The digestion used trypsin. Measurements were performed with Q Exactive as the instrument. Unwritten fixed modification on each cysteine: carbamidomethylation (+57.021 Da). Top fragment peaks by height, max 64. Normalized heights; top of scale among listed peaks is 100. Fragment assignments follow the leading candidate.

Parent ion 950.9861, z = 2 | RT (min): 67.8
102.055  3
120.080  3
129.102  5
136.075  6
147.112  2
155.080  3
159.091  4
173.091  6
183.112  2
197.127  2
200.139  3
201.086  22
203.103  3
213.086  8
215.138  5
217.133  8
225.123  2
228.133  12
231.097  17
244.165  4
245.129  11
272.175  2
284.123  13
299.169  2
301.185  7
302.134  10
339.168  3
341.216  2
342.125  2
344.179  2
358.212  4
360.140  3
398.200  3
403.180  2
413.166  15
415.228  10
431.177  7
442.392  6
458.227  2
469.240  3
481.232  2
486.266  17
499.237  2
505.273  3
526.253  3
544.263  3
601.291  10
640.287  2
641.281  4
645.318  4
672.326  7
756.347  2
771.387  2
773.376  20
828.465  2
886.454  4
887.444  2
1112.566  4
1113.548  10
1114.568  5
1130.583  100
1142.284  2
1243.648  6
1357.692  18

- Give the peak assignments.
  102.055 = imm E | 120.080 = imm F | 129.102 = y1-H2O | 147.112 = y1 | 155.080 = int(GP) | 173.091 = a2 | 197.127 = int(IT-H2O) | 200.139 = int(IN-CO) | 201.086 = b2 | 203.103 = int(ET-CO) | 213.086 = int(ET-H2O) | 215.138 = int(IT) | 217.133 = int(PF-CO) | 228.133 = int(IN) | 231.097 = int(ET) | 244.165 = y2 | 245.129 = int(PF) | 284.123 = b3-H2O | 301.185 = y3 | 302.134 = b3 | 341.216 = int(INL) | 342.125 = int(ETE-H2O) | 344.179 = int(TEI) | 358.212 = int(LPF) | 360.140 = int(ETE) | 398.200 = y4-NH3 | 403.180 = a4 | 413.166 = b4-H2O | 415.228 = y4 | 431.177 = b4 | 469.240 = y5-NH3 | 486.266 = y5 | 526.253 = b5-H2O | 544.263 = b5 | 601.291 = y6 | 640.287 = b6-H2O | 641.281 = b6-NH3 | 645.318 = int(PFITAD) | 672.326 = y7 | 756.347 = y8-NH3 | 771.387 = b7 | 773.376 = y8 | 886.454 = y9 | 1112.566 = y11-H2O | 1113.548 = y11-NH3 | 1130.583 = y11 | 1243.648 = y12 | 1357.692 = y13

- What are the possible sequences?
  AETEINLPFITADANGPK
How sure: 99%

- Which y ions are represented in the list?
  y1, y2, y3, y4, y5, y6, y7, y8, y9, y11, y12 and y13.

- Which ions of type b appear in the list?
  b2, b3, b4, b5 and b7.